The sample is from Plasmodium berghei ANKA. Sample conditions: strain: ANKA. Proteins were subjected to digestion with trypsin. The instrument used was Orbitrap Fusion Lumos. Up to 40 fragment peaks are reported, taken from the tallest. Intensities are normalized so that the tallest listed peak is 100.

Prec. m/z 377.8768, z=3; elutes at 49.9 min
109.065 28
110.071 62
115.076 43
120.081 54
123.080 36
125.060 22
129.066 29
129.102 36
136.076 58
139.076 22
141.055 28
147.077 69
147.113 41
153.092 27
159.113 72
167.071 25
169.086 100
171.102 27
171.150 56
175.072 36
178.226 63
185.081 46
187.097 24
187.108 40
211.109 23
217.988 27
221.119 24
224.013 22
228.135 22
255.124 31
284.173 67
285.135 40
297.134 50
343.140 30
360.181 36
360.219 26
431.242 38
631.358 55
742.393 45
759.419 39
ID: SSVVQSLFHK, 99%
Molecular formula: C51H82N14O15
Calculated monoisotopic mass: 1130.6084 Da
Precursor error: +0.1 ppm
Backbone bonds with an ion: 6 of 9
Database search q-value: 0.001
Protein match: Long-chain-fatty-acid--CoA ligase (PBANKA_1239900, A0A509AMI2)
Taxon: Plasmodium berghei
Matched peaks: imm. H = 110.07, imm. F = 120.08, y1-H2O = 129.10, a2 = 147.08, y1 = 147.11, b2 = 175.07, y2 = 284.17, y3 = 431.24, y5 = 631.36, y6-NH3 = 742.39, y6 = 759.42